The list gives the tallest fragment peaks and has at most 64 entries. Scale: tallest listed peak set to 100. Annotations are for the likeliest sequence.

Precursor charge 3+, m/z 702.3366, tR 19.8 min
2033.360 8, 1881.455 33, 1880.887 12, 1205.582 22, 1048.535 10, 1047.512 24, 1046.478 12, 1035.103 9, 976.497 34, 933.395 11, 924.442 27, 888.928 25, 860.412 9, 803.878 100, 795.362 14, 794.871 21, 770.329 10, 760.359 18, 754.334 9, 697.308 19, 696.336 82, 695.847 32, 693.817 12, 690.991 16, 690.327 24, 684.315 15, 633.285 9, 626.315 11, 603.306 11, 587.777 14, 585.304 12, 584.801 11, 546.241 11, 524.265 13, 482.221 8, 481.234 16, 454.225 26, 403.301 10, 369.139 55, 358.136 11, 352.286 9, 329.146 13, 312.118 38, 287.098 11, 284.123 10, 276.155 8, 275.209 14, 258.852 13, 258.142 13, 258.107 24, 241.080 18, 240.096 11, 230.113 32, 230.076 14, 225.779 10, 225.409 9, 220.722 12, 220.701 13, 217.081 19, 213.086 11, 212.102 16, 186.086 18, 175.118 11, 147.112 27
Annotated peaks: 147.11 y1 +K | 275.21 y2 +K | 403.30 y3 +K | 976.50 y8 | 1047.51 y9 +A | 524.27 y9 2+ | 1205.58 y11 +GT | 603.31 y11 2+ | 695.85 y13 2+ +GQ | 760.36 y14 2+ +E | 803.88 y15 2+ +S | 860.41 y16 2+ +I | 888.93 y17 2+ +G | 924.44 y18 2+ +A | 258.11 b2 +QE | 329.15 b3 +A | 794.87 y15-H2O 2+ | 795.36 y15-NH3 2+ | 240.10 b2-H2O | 241.08 b2-NH3 | 312.12 b3-NH3 | 369.14 b4-NH3 | 481.23 b5-H2O | 482.22 b5-NH3 | 697.31 b7-H2O | 754.33 b8-H2O | 230.11 a2 | 696.34 parent-H2O 3+ | 186.09 internal GQ | 217.08 internal SE | 258.14 internal EK
Suggested sequence: QEAGISEGQGTAGEEEEKKK
Match confidence: 0.99
Close rivals: none
Modified residues: none | Calculated monoisotopic mass: 2103.9920 Da | Bonds covered: 12 of 19 | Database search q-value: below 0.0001 | From protein: Density-regulated protein (DENR, O43583) | Protein positions: 76-95 | Residues the ladder does not order: Q1-E2, G8-Q9, G10-T11, G13-E17

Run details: The material is from Homo sapiens. Sample conditions: strain: HEK293; material: cell lysate; extract: GFP-Trap affinity pull-down. The protein sample was treated with trypsin for digestion. Note that the data were acquired on Q Exactive HF-X with HCD fragmentation.